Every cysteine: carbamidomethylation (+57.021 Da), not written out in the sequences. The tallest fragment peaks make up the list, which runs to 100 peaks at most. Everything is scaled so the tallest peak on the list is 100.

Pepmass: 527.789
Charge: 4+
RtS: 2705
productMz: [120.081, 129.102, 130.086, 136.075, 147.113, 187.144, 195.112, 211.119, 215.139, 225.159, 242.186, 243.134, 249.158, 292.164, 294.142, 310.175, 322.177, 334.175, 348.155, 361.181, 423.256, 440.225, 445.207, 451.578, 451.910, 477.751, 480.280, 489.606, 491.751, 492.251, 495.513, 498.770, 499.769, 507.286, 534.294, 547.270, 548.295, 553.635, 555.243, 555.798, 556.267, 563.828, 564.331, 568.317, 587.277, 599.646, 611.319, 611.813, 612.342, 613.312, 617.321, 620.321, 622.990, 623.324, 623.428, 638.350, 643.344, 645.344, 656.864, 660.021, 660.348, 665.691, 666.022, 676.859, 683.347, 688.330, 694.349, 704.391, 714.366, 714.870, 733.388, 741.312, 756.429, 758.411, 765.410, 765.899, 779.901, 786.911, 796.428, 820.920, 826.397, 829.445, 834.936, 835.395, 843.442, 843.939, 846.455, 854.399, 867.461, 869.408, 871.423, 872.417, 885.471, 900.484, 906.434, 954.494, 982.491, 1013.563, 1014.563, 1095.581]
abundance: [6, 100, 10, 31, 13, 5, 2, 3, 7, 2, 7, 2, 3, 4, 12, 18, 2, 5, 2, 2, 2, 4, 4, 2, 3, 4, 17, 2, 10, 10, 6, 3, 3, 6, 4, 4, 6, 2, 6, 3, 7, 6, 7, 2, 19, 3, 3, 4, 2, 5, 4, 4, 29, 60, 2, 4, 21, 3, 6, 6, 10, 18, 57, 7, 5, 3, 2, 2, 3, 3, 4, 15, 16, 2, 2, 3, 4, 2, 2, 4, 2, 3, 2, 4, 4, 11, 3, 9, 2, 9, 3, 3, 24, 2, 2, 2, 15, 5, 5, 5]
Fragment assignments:
  147.113 y1 +K
  310.175 y2 +Y
  423.256 y3 +L
  480.280 y4 +G
  643.344 y5 +Y
  322.177 y5++
  756.429 y6 +L
  885.471 y7 +E
  1013.563 y8 +K
  507.286 y8++
  563.828 y9++ +L
  656.864 y11++ +GE
  714.366 y12++ +D
  547.270 y14+++ +PD
  622.990 y16+++ +AR
  665.691 y17+++ +K
  242.186 b2 +LK
  796.428 b7
  982.491 b9 +GE
  491.751 b9++
  1095.581 b10 +L
  548.295 b10++
  612.342 b11++ +K
  676.859 b12++ +E
  451.578 b12+++
  843.442 b15++ +LYG
  129.102 y1-H2O
  130.086 y1-NH3
  292.164 y2-H2O
  867.461 y7-H2O
  498.770 y8-NH3++
  225.159 b2-NH3
  834.936 b15-NH3++
  954.494 a9
  334.175 internal-LYG
  440.225 internal-ARPD
  534.294 internal-KELY
  136.075 imm Y
  451.910 b12+++ iso1
  492.251 b9++ iso1
  564.331 y9++ iso1
  623.324 y16+++ iso1
  714.870 y12++ iso1
  1014.563 y8 iso1
Proposed peptide: LKARPDDGELKELYGLYK (0.99)
PTMs: none | Chemical formula: C96H154N24O29 | Calculated monoisotopic mass: 2107.1314 Da | Intensity explained: 63% | From protein: Acyl-CoA-binding domain-containing protein 7 (ACBD7, Q8N6N7) | Stretches of unproven order: A3-R4, P5-D6, G8-E9

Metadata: Sample: Homo sapiens. Digestion of the proteins employed trypsin. For these spectra the fragmentation method was HCD.